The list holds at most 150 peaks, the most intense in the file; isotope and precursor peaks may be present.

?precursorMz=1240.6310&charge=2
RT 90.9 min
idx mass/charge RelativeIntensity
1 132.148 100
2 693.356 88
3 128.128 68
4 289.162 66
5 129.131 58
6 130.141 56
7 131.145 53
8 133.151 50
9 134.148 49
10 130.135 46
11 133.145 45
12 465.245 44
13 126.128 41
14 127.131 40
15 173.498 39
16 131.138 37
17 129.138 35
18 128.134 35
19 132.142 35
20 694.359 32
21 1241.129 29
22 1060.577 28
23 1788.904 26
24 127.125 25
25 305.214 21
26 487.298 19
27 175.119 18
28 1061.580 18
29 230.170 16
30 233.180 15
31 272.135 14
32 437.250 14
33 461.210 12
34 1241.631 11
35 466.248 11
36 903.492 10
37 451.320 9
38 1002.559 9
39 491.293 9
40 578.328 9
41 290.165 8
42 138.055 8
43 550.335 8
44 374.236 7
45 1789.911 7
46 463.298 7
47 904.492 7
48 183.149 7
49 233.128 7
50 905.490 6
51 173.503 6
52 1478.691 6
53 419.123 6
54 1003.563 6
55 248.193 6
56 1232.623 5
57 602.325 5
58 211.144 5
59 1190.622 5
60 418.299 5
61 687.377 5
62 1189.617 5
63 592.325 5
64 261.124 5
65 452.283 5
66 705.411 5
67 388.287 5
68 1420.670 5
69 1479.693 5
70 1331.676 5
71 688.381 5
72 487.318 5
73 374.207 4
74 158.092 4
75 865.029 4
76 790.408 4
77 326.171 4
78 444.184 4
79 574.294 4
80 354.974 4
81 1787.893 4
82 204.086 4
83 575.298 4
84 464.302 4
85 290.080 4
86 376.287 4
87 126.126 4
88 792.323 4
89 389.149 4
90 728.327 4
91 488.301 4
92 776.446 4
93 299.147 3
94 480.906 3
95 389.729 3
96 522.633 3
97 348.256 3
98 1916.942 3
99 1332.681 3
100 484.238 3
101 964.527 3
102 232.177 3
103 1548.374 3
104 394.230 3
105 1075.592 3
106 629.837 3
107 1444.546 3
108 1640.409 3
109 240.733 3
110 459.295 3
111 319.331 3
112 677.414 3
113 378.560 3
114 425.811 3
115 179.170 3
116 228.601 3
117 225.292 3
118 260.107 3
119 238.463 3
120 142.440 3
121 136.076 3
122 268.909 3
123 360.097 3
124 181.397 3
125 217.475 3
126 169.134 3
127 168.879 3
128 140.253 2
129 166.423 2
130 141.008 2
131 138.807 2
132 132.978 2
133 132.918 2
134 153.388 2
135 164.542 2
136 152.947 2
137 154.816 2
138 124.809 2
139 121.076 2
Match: (tmtpro)-C(cam)IDPIVC(cam)EEPYLLIGDNR
Conf.: confident
Modified residues: a TMTpro tag on the N-terminus, carbamidomethylation on C1 and carbamidomethylation on C7 | Formula: C102[13C]7H175N25[15N]2O34S2 | Error: +2.5 ppm | Explained intensity: 76% | Species: Rattus norvegicus | Observed mass: 2479.247 Da | Residues whose order the peaks leave open: C7-E8, P10-L12, G15-D16
Peak labels:
175.119: y_1
289.162: y_2
461.210: y_4
574.294: y_5
687.377: y_6
1060.577: y_9
1189.617: y_10
1478.691: y_12
1787.893: y_15
465.245: b_1
578.328: b_2
693.356: b_3
790.408: b_4
903.492: b_5
1002.559: b_6
1420.670: b_9
158.092: y_1-NH3
272.135: y_2-NH3
444.184: y_4-NH3
437.250: a_1
550.335: a_2
183.149: internal PI-CO
211.144: internal PI
233.128: internal PY-CO
260.107: internal VC(cam)
261.124: internal PY
290.080: internal C(cam)E
326.171: internal IDP
374.207: internal PYL
389.149: internal VC(cam)E
419.123: internal C(cam)EE
728.327: internal PIVC(cam)EE
136.076: immonium Y
305.214: tag ion
126.126: reporter ion
126.128: reporter ion
127.125: reporter ion
127.131: reporter ion
128.128: reporter ion
128.134: reporter ion
129.131: reporter ion
129.138: reporter ion
130.135: reporter ion
130.141: reporter ion
131.138: reporter ion
131.145: reporter ion
132.142: reporter ion
132.148: reporter ion
133.145: reporter ion
133.151: reporter ion
134.148: reporter ion
290.165: y_2 iso1
466.248: b_1 iso1
688.381: y_6 iso1
694.359: b_3 iso1
904.492: b_5 iso1
905.490: b_5 iso2
1003.563: b_6 iso1
1061.580: y_9 iso1
1190.622: y_10 iso1
1479.693: y_12 iso1

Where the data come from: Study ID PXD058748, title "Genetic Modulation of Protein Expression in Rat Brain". Material from Rattus norvegicus was analysed. Sample conditions: material: whole brain. enzyme=trypsin. The spectra come from Orbitrap Fusion, and fragmentation was by HCD.